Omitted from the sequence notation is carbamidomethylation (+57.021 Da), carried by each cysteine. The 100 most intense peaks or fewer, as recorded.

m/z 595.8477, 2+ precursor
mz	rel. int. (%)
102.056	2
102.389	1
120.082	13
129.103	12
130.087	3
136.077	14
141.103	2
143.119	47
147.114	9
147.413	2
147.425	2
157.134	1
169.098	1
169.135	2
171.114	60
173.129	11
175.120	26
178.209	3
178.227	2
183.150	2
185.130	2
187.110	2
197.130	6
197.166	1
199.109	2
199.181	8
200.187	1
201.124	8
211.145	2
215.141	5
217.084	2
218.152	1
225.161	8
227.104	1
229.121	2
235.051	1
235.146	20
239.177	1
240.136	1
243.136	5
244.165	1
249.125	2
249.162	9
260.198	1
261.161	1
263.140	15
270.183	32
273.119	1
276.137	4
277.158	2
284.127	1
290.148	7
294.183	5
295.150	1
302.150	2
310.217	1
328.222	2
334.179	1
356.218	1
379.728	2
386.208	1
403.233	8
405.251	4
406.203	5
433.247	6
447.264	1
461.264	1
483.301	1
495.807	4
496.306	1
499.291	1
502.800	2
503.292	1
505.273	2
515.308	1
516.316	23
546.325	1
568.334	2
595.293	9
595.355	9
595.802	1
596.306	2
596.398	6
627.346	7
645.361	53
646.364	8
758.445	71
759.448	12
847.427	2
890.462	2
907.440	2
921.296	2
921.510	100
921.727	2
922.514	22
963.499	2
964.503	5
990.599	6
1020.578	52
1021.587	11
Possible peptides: {"AVVYIEILDR": 0.99}
Modifications: none
Error: +8.5 ppm
Intensity explained: 77%
Precursor neutral mass: 1189.681 Da
Specificity: one end was not made by the enzyme
Order taken from the database: A1-V2
Peak assignments:
102.056  imm E
136.077  imm Y
143.119  a2
171.114  b2
175.120  y1
201.124  int LD-28
215.141  int IE-28
229.121  int LD
235.146  int VY-28
243.136  int IE
249.162  int YI-28
263.140  int VY
270.183  b3
273.119  y2-17
277.158  int YI
290.148  y2
356.218  int IEI
379.728  y6^2
386.208  y3-17
403.233  y3
405.251  a4
406.203  int YIE
433.247  b4
461.264  y7^2
499.291  y4-17
505.273  int VYIE
516.316  y4
627.346  y5-18
645.361  y5
646.364  y5 13C
758.445  y6
759.448  y6 13C
921.510  y7
922.514  y7 13C
1020.578  y8
1021.587  y8 13C

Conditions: Recorded for this sample: run type: standard; material: synthetic tryptic peptide pool. MS instrument: Orbitrap Fusion ETD | fragmentation: HCD. No biological sample was used; the peptides were synthesised.